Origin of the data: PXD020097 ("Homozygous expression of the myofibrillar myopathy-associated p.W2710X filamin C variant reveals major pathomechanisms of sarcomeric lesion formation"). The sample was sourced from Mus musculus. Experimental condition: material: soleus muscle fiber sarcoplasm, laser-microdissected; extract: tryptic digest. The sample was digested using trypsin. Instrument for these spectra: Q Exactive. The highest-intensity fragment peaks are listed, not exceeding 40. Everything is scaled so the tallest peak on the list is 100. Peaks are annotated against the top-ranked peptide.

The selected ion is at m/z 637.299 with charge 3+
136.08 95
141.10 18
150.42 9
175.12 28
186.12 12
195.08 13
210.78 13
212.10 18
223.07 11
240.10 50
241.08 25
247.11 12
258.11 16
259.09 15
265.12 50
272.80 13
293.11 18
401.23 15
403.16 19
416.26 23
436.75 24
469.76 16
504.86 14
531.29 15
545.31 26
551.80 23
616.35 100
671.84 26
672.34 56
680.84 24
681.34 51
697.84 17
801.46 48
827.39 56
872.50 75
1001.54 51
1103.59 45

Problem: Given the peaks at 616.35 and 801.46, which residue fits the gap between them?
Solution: The separation is 185.11, consistent with lysine (K) with carbamidomethylation at residue mass 185.12.

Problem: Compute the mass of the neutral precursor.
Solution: Subtract 1.00728 from the m/z and multiply the result by 3: 1908.875 Da.

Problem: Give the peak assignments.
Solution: 175.12: y1 +R, 416.26: y3 +LQ, 545.31: y4 +E, 616.35: y5 +A, 801.46: y6 +K[Carbamidomethyl], 401.23: y6²⁺, 872.50: y7 +A, 436.75: y7²⁺, 1001.54: y8 +E, 551.80: y9²⁺ +T, 680.84: y11²⁺ +EE, 258.11: b2 +EQ, 671.84: y11-H2O²⁺, 240.10: b2-H2O, 241.08: b2-NH3, 403.16: b3-H2O, 259.09: internal-EE, 265.12: internal-YE-CO, 293.11: internal-YE, 136.08: immonium Y

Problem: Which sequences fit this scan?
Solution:
1. EQYEEETEAK[Carbamidomethyl]AELQR [probable]